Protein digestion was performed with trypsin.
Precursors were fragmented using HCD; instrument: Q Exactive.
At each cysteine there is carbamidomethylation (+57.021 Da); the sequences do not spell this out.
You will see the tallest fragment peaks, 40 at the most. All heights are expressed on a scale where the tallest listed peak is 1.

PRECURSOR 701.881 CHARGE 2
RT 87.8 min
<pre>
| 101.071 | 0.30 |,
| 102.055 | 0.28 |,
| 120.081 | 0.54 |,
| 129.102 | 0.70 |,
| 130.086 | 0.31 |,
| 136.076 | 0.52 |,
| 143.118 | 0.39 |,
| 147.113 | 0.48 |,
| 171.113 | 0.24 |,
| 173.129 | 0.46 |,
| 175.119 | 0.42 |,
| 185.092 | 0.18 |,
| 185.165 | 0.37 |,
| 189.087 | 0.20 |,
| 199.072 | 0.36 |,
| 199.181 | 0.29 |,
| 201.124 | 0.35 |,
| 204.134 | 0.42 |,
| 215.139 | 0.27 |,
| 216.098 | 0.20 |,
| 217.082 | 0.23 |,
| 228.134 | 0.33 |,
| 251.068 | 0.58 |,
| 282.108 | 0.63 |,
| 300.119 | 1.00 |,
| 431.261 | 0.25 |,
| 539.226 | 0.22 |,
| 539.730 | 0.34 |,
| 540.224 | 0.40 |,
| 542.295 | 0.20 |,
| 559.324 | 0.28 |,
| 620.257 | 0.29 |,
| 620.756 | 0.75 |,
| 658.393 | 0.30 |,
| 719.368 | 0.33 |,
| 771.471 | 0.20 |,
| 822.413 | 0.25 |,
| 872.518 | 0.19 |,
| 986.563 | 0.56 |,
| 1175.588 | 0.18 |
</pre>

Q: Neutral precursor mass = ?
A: M = (m/z − 1.00728) × 2 = 1401.747 Da.

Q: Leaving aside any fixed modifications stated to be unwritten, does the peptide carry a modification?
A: Modifications to report: none.

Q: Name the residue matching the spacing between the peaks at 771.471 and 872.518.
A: The match is threonine (T): gap 101.047, residue mass 101.048.

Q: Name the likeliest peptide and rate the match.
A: DTTVNTLVQNIGK
How sure: 99%

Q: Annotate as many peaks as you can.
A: Q immonium = 101.071, y1-H2O = 129.102, y1-NH3 = 130.086, y1 = 147.113, a2 = 189.087, b2-H2O = 199.072, y2 = 204.134, b2 = 217.082, b3-H2O = 300.119, y4 = 431.261, y5-NH3 = 542.295, y5 = 559.324, y6 = 658.393, y7 = 771.471, y8 = 872.518, y9 = 986.563

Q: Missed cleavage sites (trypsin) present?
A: No site was missed.